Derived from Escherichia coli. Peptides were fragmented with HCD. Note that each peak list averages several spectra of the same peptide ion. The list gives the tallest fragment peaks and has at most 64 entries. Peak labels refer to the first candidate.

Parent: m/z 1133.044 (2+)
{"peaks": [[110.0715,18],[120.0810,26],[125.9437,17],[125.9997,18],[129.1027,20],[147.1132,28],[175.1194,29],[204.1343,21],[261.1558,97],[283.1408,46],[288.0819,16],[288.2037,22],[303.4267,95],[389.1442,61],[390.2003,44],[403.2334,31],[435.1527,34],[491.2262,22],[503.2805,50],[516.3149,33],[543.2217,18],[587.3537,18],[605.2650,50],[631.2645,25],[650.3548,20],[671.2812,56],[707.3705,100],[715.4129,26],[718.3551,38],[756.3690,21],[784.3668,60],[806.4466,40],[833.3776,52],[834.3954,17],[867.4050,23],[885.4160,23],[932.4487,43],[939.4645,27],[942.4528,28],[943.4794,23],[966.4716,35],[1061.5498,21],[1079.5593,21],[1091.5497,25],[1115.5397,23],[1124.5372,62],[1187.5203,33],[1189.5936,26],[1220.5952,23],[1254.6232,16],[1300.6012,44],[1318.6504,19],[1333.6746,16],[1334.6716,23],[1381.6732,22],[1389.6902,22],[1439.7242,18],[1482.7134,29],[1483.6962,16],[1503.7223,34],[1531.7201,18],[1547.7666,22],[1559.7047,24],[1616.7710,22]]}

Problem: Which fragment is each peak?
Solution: 120.0810 immonium F, 175.1194 y1, 288.0819 b3, 288.2037 y2, 435.1527 b4, 516.3149 y4, 587.3537 y5, 631.2645 b6-H2O, 715.4129 y7, 1061.5498 y10, 1124.5372 parent-NH3++, 1187.5203 b11-NH3, 1189.5936 y11, 1318.6504 y12, 1389.6902 y13, 1439.7242 y14-CH4SO, 1503.7223 y14

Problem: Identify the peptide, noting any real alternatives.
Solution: GDDFITLNAEQAM(ox)QGAADILR
Est. probability: 0.99

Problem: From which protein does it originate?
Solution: NADH-quinone oxidoreductase subunit G (nuoG, P33602), residues 287 to 307.

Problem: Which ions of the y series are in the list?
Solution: y1, y2, y4, y5, y7, y10, y11, y12, y13 and y14.

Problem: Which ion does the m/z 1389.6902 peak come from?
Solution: m/z 1389.6902 is identified as y13, representing the last 13 residues (AEQAMQGAADILR), charge 1+.

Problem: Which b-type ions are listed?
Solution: b3 and b4.